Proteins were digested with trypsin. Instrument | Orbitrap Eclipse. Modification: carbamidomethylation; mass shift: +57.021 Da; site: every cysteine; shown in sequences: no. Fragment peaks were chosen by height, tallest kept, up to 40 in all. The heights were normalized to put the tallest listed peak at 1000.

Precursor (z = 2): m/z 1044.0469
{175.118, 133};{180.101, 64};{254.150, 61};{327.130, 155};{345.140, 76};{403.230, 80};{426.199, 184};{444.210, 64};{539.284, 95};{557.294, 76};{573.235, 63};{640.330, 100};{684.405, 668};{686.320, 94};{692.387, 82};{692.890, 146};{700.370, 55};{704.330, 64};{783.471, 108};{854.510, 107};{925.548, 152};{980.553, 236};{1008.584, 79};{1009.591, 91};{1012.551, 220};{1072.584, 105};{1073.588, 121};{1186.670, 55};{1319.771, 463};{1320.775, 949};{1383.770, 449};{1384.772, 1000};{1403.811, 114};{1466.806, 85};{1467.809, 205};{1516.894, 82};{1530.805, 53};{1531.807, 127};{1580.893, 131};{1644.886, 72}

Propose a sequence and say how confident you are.
GDATVLM(ox)PTLM(ox)AAVPAILDR (confidence 99%)

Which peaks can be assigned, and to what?
175.118 -> y1, 327.130 -> b4-18, 345.140 -> b4, 403.230 -> y3, 426.199 -> b5-18, 444.210 -> b5, 539.284 -> b6-18, 557.294 -> b6, 640.330 -> b7-64, 684.405 -> y6, 686.320 -> b7-18, 692.387 -> y13^2, 704.330 -> b7, 783.471 -> y7, 854.510 -> y8, 925.548 -> y9, 1008.584 -> y10-64, 1009.591 -> y10-64 isotope, 1072.584 -> y10, 1073.588 -> y10 isotope, 1319.771 -> y13-64, 1383.770 -> y13, 1466.806 -> y14-64, 1530.805 -> y14